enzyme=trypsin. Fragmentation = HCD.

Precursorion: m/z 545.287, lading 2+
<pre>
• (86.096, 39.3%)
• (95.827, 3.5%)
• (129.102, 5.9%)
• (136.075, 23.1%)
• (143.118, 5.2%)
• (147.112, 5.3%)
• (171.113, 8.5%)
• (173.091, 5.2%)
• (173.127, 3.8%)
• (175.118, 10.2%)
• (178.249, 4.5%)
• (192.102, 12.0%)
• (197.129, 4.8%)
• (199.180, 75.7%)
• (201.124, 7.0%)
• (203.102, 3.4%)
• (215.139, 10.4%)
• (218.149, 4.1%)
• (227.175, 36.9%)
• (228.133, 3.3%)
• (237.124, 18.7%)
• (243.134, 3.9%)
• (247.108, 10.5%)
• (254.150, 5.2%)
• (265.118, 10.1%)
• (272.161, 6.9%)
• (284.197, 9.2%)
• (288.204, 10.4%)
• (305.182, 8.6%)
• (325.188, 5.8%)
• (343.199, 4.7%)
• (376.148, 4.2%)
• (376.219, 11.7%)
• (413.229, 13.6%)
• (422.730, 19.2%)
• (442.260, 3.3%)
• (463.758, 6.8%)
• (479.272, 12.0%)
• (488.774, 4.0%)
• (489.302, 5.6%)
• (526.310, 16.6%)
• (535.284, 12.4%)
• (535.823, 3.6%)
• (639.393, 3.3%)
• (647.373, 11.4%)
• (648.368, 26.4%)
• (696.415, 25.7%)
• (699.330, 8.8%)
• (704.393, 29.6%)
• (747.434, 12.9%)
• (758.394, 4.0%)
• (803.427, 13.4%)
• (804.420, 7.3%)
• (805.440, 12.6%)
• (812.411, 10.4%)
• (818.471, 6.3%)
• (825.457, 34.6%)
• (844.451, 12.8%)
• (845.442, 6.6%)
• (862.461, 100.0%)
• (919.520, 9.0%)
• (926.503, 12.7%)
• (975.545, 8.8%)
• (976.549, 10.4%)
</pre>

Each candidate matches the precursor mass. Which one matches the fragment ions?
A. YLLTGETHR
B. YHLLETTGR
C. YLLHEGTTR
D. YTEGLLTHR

The answer is D.

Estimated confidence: 99%
Marked peaks: {"86.096": "imm. L/I", "825.457": "y7", "696.415": "y6", "136.075": "imm. Y", "237.124": "a2", "526.310": "y4", "413.229": "y3", "926.503": "y8", "247.108": "b2-H2O", "175.118": "y1", "265.118": "b2", "284.197": "int GLL", "463.758": "y8^2", "376.148": "b3-H2O", "639.393": "y5"}